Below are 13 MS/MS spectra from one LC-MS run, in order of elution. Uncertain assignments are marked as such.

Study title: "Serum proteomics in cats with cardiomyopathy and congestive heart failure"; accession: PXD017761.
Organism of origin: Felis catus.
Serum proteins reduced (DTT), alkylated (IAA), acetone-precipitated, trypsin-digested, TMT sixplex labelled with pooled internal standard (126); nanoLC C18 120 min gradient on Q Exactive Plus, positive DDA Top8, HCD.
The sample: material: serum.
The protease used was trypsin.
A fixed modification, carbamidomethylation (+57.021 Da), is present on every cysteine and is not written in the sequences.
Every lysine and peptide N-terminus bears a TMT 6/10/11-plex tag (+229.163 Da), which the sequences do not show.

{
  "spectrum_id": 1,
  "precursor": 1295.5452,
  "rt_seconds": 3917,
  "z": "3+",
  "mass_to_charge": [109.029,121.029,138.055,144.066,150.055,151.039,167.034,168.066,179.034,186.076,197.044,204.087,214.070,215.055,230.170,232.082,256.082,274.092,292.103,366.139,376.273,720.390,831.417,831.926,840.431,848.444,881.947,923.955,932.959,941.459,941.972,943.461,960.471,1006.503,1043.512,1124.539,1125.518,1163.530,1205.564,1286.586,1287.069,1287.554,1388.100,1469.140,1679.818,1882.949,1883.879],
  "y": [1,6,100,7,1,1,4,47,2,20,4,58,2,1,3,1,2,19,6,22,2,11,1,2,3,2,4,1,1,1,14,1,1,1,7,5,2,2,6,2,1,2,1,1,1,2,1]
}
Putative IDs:
* SGN(HexNAc4Hex5NeuAc2)WSAQPSCK, 0.90
Modifications: an N-glycan of composition HexNAc4Hex5NeuAc2 on N3; Precursor error: -2.3 ppm; Intensity explained: 88%; Protein's organism: Felis catus
Annotation:
mz,ion
138.055,ox HexNAc fragment
144.066,ox HexNAc fragment
168.066,ox HexNAc-2H2O
186.076,ox HexNAc-H2O
204.087,ox HexNAc
230.170,tag ion
274.092,ox NeuAc-H2O
292.103,ox NeuAc
366.139,ox HexHexNAc
376.273,y1
720.390,y4
831.417,y5-NH3
840.431,Y0++
848.444,y5
941.972,Y1++
943.461,b7-NH3
960.471,b7
1006.503,y7
1043.512,Y2++
1124.539,Y3++
1205.564,Y4++
1286.586,b10-H2O
1287.554,b10-NH3
1882.949,Y1

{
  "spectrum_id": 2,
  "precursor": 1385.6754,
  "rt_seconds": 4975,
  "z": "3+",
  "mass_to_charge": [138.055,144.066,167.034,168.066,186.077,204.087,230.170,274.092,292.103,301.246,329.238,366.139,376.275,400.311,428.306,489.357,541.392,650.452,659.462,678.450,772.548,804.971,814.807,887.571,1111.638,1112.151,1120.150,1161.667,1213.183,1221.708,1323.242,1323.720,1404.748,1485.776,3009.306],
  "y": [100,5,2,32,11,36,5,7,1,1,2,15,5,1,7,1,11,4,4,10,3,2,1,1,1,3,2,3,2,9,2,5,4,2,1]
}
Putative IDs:
* VVLHPN(HexNAc4Hex5NeuAc1)YSNVDIGLIK as its M+2 isotope, 0.90
Modifications: an N-glycan of composition HexNAc4Hex5NeuAc1 on N6; Intensity explained: 92%
Annotation:
mz,ion
138.055,ox HexNAc fragment
144.066,ox HexNAc fragment
168.066,ox HexNAc-2H2O
186.077,ox HexNAc-H2O
204.087,ox HexNAc
230.170,tag ion
274.092,ox NeuAc-H2O
292.103,ox NeuAc
301.246,a1
329.238,b1
366.139,ox HexHexNAc
376.275,y1
400.311,a2
428.306,b2
489.357,y2
541.392,b3
650.452,a4
659.462,y4
678.450,b4
772.548,y5
814.807,Y1+++
887.571,y6
1120.150,Y0++
1221.708,Y1++
1323.242,Y2++

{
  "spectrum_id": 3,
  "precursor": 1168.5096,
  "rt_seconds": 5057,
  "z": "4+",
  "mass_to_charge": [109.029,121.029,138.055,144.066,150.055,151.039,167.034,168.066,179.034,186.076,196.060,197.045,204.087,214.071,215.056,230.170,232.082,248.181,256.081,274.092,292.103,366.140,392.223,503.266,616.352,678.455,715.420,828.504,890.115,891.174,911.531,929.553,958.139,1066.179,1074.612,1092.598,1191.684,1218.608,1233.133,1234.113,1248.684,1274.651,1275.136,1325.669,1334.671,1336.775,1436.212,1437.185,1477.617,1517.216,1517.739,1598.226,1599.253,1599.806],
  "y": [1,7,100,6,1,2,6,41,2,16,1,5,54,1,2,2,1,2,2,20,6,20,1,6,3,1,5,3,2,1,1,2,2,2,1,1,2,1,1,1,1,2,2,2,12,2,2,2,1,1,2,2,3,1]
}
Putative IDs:
* SADLVLTYVGPQHVGN(HexNAc4Hex5NeuAc2)YSCR as its M+1 isotope, 0.90
Modifications: an N-glycan of composition HexNAc4Hex5NeuAc2 on N16; Intensity explained: 82%; Protein's organism: Felis catus
Annotation:
mz,ion
138.055,ox HexNAc fragment
144.066,ox HexNAc fragment
168.066,ox HexNAc-2H2O
186.076,ox HexNAc-H2O
204.087,ox HexNAc
230.170,tag ion
274.092,ox NeuAc-H2O
292.103,ox NeuAc
366.140,ox HexHexNAc
503.266,b3
616.352,b4
715.420,b5
828.504,b6
890.115,Y1+++
929.553,b7
1074.612,b8-H2O
1191.684,b9
1233.133,Y0++
1334.671,Y1++
1436.212,Y2++

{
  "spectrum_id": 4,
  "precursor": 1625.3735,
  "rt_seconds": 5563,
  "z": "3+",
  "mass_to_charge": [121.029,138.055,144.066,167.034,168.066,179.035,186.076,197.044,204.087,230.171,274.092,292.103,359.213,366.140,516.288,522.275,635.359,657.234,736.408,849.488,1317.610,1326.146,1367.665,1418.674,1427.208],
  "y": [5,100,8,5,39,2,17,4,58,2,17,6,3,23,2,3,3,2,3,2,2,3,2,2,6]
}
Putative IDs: none found

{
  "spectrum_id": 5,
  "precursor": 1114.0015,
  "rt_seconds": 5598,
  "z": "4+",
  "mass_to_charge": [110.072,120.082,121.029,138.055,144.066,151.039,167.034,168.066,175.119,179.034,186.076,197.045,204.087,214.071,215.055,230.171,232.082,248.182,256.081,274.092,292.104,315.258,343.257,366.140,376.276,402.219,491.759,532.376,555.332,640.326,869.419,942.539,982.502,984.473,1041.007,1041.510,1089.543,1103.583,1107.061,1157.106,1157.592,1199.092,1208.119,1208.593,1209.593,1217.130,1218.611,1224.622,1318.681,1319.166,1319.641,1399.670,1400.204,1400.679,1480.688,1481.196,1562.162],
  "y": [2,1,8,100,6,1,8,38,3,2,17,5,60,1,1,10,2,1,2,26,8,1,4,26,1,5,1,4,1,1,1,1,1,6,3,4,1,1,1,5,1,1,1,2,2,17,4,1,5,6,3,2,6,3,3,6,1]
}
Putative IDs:
* GDTHTQILEGLGFNLTER plus an N-glycan near 2223 Da; its composition is open, 0.90
Annotation:
mz,ion
110.072,immonium H
120.082,immonium F
138.055,ox HexNAc fragment
144.066,ox HexNAc fragment
168.066,ox HexNAc-2H2O
175.119,y1
186.076,ox HexNAc-H2O
204.087,ox HexNAc
230.171,tag ion
366.140,ox HexHexNAc
402.219,b2
491.759,b7++
640.326,b4
869.419,b6
982.502,b7
1041.510,Y5+++
1217.130,Y1++
1224.622,b9
1318.681,Y2++
1399.670,Y3++

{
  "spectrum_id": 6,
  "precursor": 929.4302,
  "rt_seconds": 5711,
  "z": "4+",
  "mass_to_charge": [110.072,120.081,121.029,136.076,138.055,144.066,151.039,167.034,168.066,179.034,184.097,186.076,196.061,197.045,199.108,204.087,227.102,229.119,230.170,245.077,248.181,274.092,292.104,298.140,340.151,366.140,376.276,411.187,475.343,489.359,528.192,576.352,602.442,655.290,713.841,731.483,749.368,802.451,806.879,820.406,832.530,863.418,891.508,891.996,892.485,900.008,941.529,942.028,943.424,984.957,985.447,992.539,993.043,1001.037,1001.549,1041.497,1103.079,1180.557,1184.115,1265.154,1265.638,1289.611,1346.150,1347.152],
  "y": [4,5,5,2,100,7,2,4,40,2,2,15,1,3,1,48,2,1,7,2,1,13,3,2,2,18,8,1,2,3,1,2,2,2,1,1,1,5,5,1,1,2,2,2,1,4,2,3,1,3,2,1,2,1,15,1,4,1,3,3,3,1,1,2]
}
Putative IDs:
* NTNFN(HexNAc4Hex5NeuAc1)FTELLK as its M+2 isotope, 0.90
Modifications: an N-glycan of composition HexNAc4Hex5NeuAc1 on N5; Intensity explained: 78%
Annotation:
mz,ion
120.081,immonium F
138.055,ox HexNAc fragment
144.066,ox HexNAc fragment
168.066,ox HexNAc-2H2O
186.076,ox HexNAc-H2O
204.087,ox HexNAc
230.170,tag ion
274.092,ox NeuAc-H2O
292.104,ox NeuAc
366.140,ox HexHexNAc
376.276,y1
489.359,y2
528.192,ox Hex2HexNAc
602.442,y3
731.483,y4
820.406,b5
832.530,y5
900.008,Y0++
1001.549,Y1++
1103.079,Y2++
1180.557,b8-NH3
1184.115,Y3++
1346.150,Y5++

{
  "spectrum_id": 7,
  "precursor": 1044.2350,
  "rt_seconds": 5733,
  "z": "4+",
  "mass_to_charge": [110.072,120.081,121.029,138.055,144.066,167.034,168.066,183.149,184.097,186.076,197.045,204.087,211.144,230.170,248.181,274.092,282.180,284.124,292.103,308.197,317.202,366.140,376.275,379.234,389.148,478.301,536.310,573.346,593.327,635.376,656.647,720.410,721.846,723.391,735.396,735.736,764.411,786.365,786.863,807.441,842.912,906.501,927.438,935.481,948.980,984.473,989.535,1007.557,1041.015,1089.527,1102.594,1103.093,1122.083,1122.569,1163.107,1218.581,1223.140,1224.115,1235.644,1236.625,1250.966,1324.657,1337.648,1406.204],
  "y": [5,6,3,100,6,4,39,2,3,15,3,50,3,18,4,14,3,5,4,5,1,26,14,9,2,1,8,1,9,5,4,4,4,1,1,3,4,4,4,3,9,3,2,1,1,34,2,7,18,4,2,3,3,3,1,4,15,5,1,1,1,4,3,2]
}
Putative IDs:
* ETLFSVTPGLNMTMDK plus an N-glycan near 1931 Da; its composition is open, taking the precursor as the M+1 isotope peak, 0.90
Annotation:
mz,ion
120.081,immonium F
138.055,ox HexNAc fragment
144.066,ox HexNAc fragment
168.066,ox HexNAc-2H2O
186.076,ox HexNAc-H2O
204.087,ox HexNAc
230.170,tag ion
366.140,ox HexHexNAc
376.275,y1
573.346,b3
720.410,b4
723.391,y4
807.441,b5
906.501,b6
989.535,b7-H2O
1007.557,b7
1223.140,Y1++
1235.644,y9
1324.657,Y2++

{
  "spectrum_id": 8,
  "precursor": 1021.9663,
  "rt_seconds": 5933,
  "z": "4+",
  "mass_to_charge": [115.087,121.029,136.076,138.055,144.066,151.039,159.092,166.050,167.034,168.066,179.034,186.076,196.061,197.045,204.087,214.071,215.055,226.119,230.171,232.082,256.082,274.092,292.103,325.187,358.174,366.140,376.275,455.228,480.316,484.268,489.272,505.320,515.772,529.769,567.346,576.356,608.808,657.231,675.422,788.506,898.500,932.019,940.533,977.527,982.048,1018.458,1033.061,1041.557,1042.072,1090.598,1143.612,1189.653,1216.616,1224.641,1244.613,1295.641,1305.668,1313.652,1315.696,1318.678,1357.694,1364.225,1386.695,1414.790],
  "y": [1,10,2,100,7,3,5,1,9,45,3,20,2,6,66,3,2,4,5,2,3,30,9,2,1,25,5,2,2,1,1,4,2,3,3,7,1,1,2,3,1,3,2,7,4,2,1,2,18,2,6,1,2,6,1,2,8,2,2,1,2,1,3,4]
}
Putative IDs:
* GN(HexNAc4Hex5NeuAc2)QSLFTDLVAEK, 0.90
Modifications: an N-glycan of composition HexNAc4Hex5NeuAc2 on N2; Precursor error: +4.4 ppm; Intensity explained: 77%; Protein's organism: Felis catus
Annotation:
mz,ion
138.055,ox HexNAc fragment
144.066,ox HexNAc fragment
168.066,ox HexNAc-2H2O
186.076,ox HexNAc-H2O
204.087,ox HexNAc
230.171,tag ion
274.092,ox NeuAc-H2O
292.103,ox NeuAc
366.140,ox HexHexNAc
376.275,y1
505.320,y2
576.356,y3
657.231,ox HexHexNAcNeuAc
675.422,y4
788.506,y5
940.533,Y0++
977.527,b7
1042.072,Y1++
1143.612,Y2++
1224.641,Y3++
1305.668,Y4++
1386.695,Y5++

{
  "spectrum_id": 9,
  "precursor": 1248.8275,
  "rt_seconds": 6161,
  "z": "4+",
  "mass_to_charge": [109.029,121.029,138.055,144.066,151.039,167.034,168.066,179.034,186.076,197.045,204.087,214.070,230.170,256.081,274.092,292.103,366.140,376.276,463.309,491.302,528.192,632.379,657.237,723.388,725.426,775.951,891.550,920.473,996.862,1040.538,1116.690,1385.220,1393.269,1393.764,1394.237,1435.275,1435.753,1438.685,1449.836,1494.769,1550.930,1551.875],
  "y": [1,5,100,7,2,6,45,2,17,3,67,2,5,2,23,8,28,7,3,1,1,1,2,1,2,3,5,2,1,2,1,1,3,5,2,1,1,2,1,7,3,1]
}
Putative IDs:
* WKETLFSVTPGLN(HexNAc4Hex5NeuAc2)MTMDK as its M+2 isotope, 0.90
Modifications: an N-glycan of composition HexNAc4Hex5NeuAc2 on N13; Intensity explained: 86%; Protein's organism: Felis catus
Annotation:
mz,ion
138.055,ox HexNAc fragment
144.066,ox HexNAc fragment
168.066,ox HexNAc-2H2O
186.076,ox HexNAc-H2O
204.087,ox HexNAc
230.170,tag ion
274.092,ox NeuAc-H2O
292.103,ox NeuAc
366.140,ox HexHexNAc
376.276,y1
491.302,y2
528.192,ox Hex2HexNAc
632.379,b6++
657.237,ox HexHexNAcNeuAc
723.388,y4
725.426,b8++
775.951,b9++
996.862,Y1+++
1116.690,b5
1393.269,Y0++
1393.764,Y0++ M+1
1435.753,y11
1449.836,b8

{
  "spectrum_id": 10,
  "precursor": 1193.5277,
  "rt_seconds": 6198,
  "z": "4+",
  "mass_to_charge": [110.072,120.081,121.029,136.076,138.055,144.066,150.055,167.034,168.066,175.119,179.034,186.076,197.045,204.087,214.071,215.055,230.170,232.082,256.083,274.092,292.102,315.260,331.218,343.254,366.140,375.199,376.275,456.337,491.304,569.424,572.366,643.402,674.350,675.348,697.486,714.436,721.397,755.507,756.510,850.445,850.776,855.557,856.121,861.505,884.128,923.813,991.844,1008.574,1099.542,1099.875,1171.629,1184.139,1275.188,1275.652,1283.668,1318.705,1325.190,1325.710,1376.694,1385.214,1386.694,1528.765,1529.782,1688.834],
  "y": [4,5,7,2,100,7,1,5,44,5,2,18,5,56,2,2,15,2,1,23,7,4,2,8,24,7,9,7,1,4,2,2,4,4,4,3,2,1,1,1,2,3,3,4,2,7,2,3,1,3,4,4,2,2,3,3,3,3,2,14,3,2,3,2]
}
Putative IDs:
* TIQAAFFYFHIN(HexNAc4Hex5NeuAc2)YTEDK, 0.90
Modifications: an N-glycan of composition HexNAc4Hex5NeuAc2 on N12; Precursor error: -4.5 ppm; Intensity explained: 77%
Annotation:
mz,ion
110.072,immonium H
120.081,immonium F
136.076,immonium Y
138.055,ox HexNAc fragment
144.066,ox HexNAc fragment
168.066,ox HexNAc-2H2O
186.076,ox HexNAc-H2O
204.087,ox HexNAc
230.170,tag ion
274.092,ox NeuAc-H2O
292.102,ox NeuAc
331.218,b1
366.140,ox HexHexNAc
376.275,y1
491.304,y2
572.366,b3
643.402,b4
714.436,b5
721.397,y4
856.121,Y0+++
861.505,b6
923.813,Y1+++
1008.574,b7
1099.542,Y4+++
1099.875,Y4+++ M+1
1171.629,b8
1283.668,Y0++
1318.705,b9
1385.214,Y1++
1688.834,y11-NH3

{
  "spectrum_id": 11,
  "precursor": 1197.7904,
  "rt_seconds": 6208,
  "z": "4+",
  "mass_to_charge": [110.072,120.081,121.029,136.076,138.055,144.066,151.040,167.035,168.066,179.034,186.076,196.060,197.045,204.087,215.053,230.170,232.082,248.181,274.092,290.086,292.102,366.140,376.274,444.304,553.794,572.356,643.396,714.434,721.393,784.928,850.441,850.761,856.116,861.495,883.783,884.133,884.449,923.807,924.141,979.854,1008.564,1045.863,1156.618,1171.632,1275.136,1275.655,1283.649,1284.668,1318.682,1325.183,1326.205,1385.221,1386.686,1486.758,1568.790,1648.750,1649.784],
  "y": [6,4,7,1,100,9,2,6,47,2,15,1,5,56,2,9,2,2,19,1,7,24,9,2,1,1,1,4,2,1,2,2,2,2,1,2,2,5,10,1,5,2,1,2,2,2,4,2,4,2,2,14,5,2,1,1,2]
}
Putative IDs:
* TIQAAFFYFHINYTEDK with an N-glycan of about 2222 Da, composition not settled, 0.90
Annotation:
mz,ion
110.072,immonium H
120.081,immonium F
136.076,immonium Y
138.055,ox HexNAc fragment
144.066,ox HexNAc fragment
168.066,ox HexNAc-2H2O
186.076,ox HexNAc-H2O
204.087,ox HexNAc
230.170,tag ion
274.092,ox NeuAc-H2O
292.102,ox NeuAc
366.140,ox HexHexNAc
376.274,y1
444.304,b2
572.356,b3
643.396,b4
714.434,b5
721.393,y4
784.928,b11++
856.116,Y0+++
861.495,b6
884.449,y5
923.807,Y1+++
924.141,Y1+++ M+1
1008.564,b7
1171.632,b8
1283.649,Y0++
1318.682,b9
1385.221,Y1++
1486.758,Y2++

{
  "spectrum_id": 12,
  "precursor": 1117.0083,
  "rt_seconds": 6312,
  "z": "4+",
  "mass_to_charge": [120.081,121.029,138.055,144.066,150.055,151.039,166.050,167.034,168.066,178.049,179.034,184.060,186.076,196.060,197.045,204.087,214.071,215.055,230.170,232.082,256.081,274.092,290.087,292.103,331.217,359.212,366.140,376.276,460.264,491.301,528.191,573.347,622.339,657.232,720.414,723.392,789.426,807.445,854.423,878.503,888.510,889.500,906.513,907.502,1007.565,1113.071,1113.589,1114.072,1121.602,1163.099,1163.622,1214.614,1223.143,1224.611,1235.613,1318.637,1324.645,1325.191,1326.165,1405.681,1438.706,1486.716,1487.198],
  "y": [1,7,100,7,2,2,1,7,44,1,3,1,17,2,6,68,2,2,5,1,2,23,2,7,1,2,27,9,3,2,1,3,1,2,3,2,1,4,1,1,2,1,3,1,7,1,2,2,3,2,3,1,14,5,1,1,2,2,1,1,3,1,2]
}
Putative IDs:
* ETLFSVTPGLNMTMDK carrying about 2223 Da of N-glycan of unsettled composition, 0.90
Annotation:
mz,ion
120.081,immonium F
138.055,ox HexNAc fragment
144.066,ox HexNAc fragment
168.066,ox HexNAc-2H2O
186.076,ox HexNAc-H2O
204.087,ox HexNAc
230.170,tag ion
331.217,a1
359.212,b1
366.140,ox HexHexNAc
376.276,y1
460.264,b2
491.301,y2
528.191,ox Hex2HexNAc
573.347,b3
622.339,y3
720.414,b4
723.392,y4
789.426,b5-H2O
807.445,b5
854.423,y5
888.510,b6-H2O
906.513,b6
1007.565,b7
1121.602,Y0++
1223.143,Y1++
1235.613,y9
1405.681,Y3++
1486.716,Y4++

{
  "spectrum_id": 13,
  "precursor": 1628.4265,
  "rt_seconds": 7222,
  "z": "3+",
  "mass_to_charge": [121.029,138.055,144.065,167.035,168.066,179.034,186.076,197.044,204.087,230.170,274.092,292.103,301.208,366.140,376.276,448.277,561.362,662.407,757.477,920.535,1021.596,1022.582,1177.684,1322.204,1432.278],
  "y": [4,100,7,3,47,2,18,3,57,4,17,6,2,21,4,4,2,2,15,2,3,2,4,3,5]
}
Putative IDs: none found